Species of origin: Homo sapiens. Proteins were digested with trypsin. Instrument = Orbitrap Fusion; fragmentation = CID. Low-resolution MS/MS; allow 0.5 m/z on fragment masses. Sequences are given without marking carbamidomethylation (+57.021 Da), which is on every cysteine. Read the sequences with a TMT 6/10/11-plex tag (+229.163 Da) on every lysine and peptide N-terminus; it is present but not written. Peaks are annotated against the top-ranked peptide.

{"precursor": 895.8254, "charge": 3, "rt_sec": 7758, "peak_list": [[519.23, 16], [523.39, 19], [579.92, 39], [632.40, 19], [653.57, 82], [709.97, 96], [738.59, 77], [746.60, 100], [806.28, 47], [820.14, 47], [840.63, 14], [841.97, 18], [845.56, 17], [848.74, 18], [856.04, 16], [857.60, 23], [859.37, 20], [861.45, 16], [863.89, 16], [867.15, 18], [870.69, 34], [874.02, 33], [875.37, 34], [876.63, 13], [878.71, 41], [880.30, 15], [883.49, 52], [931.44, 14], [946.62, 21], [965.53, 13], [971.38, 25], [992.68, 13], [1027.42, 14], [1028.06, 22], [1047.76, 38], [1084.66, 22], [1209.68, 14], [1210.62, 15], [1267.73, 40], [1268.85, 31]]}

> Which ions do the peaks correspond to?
{"519.23": "y5", "632.40": "y6", "946.62": "y9", "1047.76": "y10", "1210.62": "y11", "1267.73": "y12", "523.39": "b7++", "579.92": "b8++", "653.57": "b9++", "709.97": "b10++", "738.59": "b11++", "820.14": "b12++", "870.69": "b13++", "971.38": "b15++", "1268.85": "y12 isotope"}

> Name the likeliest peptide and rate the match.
{"RPLTSCTIFLGYTSNLISSGIR": "confident"}

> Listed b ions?
b7, b8, b9, b10, b11, b12, b13 and b15.

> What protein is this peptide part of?
Deoxyhypusine synthase (DHPS, P49366), residues 92 to 113.

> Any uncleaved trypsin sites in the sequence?
It has none.